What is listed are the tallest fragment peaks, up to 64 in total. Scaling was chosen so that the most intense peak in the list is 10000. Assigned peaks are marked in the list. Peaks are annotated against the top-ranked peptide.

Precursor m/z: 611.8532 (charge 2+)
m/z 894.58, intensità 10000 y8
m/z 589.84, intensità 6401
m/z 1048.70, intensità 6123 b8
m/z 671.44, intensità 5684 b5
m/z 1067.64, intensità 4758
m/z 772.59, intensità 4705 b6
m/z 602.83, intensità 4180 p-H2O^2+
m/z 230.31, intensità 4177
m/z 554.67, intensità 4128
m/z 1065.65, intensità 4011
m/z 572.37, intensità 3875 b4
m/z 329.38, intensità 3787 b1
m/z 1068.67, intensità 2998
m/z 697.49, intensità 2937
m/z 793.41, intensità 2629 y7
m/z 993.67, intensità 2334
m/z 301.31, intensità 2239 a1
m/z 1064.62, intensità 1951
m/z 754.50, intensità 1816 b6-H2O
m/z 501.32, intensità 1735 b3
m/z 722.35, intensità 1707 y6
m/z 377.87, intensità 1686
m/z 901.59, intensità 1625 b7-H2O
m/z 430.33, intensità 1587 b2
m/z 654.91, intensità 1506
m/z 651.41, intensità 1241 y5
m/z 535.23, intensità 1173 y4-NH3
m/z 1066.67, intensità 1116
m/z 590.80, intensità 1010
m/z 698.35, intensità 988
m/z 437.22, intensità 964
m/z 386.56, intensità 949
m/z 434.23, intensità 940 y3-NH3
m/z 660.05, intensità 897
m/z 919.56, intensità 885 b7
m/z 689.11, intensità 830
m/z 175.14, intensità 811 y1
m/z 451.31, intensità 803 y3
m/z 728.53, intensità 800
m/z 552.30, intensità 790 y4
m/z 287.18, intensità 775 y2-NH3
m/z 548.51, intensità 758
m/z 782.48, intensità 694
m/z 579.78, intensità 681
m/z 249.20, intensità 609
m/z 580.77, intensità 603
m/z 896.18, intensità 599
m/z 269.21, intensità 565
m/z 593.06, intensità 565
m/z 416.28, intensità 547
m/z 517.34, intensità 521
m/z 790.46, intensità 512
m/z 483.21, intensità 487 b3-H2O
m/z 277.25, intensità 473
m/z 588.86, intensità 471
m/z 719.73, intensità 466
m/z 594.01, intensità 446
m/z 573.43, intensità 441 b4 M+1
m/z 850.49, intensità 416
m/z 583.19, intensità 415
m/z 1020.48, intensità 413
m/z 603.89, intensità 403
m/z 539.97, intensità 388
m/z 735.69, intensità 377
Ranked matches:
1. [TMT6plex]-VTAAVTFER | confident, 99%
Modified residues: a TMT 6/10/11-plex tag on the N-terminus
Precursor mass error: -0.1 ppm
Bonds covered: 8 of 8
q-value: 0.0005
Precursor neutral mass: 1221.692 Da
Residues the ladder does not order: none

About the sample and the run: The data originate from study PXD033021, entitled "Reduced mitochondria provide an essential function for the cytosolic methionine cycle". This sample is of Paratrimastix pyriformis origin. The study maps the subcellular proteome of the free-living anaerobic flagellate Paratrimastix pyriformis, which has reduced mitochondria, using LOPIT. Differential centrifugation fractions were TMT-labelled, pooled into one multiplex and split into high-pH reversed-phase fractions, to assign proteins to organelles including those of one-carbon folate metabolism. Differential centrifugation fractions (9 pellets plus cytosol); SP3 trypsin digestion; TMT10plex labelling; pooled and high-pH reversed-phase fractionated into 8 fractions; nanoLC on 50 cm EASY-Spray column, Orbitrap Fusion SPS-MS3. Sample conditions: material: cells; tmt channels: differential centrifugation subcellular fractions (LOPIT). Proteins were subjected to digestion with trypsin. Spectra from Orbitrap Fusion, fragmentation method CID. Fragment m/z values are accurate only to about 0.5.